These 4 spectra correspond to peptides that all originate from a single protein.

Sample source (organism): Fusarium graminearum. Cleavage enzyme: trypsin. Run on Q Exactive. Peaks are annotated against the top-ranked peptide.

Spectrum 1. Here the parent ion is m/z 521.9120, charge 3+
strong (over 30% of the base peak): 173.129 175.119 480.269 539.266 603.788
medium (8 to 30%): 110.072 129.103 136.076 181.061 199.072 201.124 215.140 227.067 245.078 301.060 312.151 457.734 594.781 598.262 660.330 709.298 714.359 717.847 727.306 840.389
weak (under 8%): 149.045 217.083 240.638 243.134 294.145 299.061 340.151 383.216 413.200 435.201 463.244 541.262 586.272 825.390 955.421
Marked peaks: 175.119 [y1], 383.216 [y3], 480.269 [y4], 240.638 [y4²⁺], 457.734 [y7²⁺], 539.266 [y8²⁺], 603.788 [y9²⁺], 660.330 [y10²⁺], 717.847 [y11²⁺], 245.078 [b2], 463.244 [y4-NH3], 594.781 [y9-H2O²⁺], 227.067 [b2-H2O], 340.151 [b3-H2O], 217.083 [a2], 215.140 [int IE-CO], 243.134 [int IE], 435.201 [int YRD], 598.262 [int YYRD], 110.072 [imm H], 136.076 [imm Y]
Match: EDIEYYRDPAHR, 99%

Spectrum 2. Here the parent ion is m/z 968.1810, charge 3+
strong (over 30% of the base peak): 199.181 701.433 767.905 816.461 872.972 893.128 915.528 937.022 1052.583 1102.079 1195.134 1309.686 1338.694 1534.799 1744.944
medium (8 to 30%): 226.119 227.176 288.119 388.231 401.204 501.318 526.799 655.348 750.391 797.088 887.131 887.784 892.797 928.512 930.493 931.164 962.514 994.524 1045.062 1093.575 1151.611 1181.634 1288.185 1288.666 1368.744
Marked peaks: 388.231 [y4], 501.318 [y5], 701.433 [y7], 816.461 [y8], 915.528 [y9], 1052.583 [y10], 526.799 [y10²⁺], 1181.634 [y11], 1309.686 [y13], 655.348 [y13²⁺], 1534.799 [y15], 767.905 [y15²⁺], 1744.944 [y17], 872.972 [y17²⁺], 937.022 [y18²⁺], 1045.062 [y20²⁺], 1102.079 [y21²⁺], 1151.611 [y22²⁺], 1195.134 [y23²⁺], 1338.694 [y26²⁺], 892.797 [y26³⁺], 930.493 [y27³⁺], 227.176 [b2], 1368.744 [b13], 994.524 [b19²⁺], 928.512 [y18-NH3²⁺], 1093.575 [y21-NH3²⁺], 199.181 [a2], 962.514 [prec-NH3³⁺], 226.119 [int PQ], 288.119 [int TGE], 401.204 [int LTGE], 893.128 [y26³⁺ isotope]
Match: LLTGESVNTDKPLPQGAEHVDTVLAAAR, 99%

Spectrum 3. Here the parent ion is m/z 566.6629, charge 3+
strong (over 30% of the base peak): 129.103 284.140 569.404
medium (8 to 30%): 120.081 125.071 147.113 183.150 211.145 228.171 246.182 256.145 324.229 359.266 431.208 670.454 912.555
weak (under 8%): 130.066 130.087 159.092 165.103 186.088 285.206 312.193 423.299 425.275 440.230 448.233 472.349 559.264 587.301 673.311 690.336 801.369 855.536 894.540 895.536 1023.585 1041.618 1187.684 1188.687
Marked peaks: 147.113 [y1], 246.182 [y2], 359.266 [y3], 472.349 [y4], 569.404 [y5], 285.206 [y5²⁺], 670.454 [y6], 855.536 [y8], 912.555 [y9], 1187.684 [y11], 228.171 [b2], 129.103 [y1-H2O], 130.087 [y1-NH3], 894.540 [y9-H2O], 1023.585 [y10-NH3], 211.145 [b2-NH3], 186.088 [int QG], 256.145 [int PW-CO], 284.140 [int PW], 312.193 [int TPL], 324.229 [int PLI], 423.299 [int PLIV], 425.275 [int TPLI], 431.208 [int PWF], 559.264 [int PWFQ], 673.311 [int PWFQGG], 120.081 [imm F], 159.092 [imm W], 895.536 [y9-H2O isotope], 1188.687 [y11 isotope]
Match: VKPWFQGGQTPLIVK, 99%

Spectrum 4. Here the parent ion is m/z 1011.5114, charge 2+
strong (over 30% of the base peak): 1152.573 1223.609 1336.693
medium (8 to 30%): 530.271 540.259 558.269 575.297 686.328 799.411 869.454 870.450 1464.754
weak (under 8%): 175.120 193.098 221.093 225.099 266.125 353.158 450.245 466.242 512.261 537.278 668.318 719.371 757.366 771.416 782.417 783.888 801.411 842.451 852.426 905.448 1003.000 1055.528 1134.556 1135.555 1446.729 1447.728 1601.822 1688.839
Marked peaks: 175.120 [y1], 782.417 [y6], 869.454 [y7], 1055.528 [y9], 1152.573 [y10], 1223.609 [y11], 1336.693 [y12], 1464.754 [y13], 1601.822 [y14], 801.411 [y14²⁺], 1688.839 [y15], 221.093 [b2], 558.269 [b5], 686.328 [b6], 799.411 [b7], 870.450 [b8], 1134.556 [y10-H2O], 1447.728 [y13-NH3], 540.259 [b5-H2O], 668.318 [b6-H2O], 1135.555 [b11-H2O], 193.098 [a2], 530.271 [a5], 771.416 [a7], 842.451 [a8], 1003.000 [prec-NH3²⁺], 225.099 [int SH], 266.125 [int HQ], 353.158 [int SHQ], 450.245 [int HQLA], 466.242 [int LSHQ]
Match: GYLSHQLAPGESPSLYFR, 99%

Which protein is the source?
Calcineurin-like phosphoesterase domain-containing protein (FUG_LOCUS477413, A0A4E9EHX9, Gibberella zeae).

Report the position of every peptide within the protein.
VKPWFQGGQTPLIVK (361-375), LLTGESVNTDKPLPQGAEHVDTVLAAAR (479-506), EDIEYYRDPAHR (521-532), GYLSHQLAPGESPSLYFR (533-550).

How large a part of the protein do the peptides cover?
Of 573 residues, they cover 73 (13%).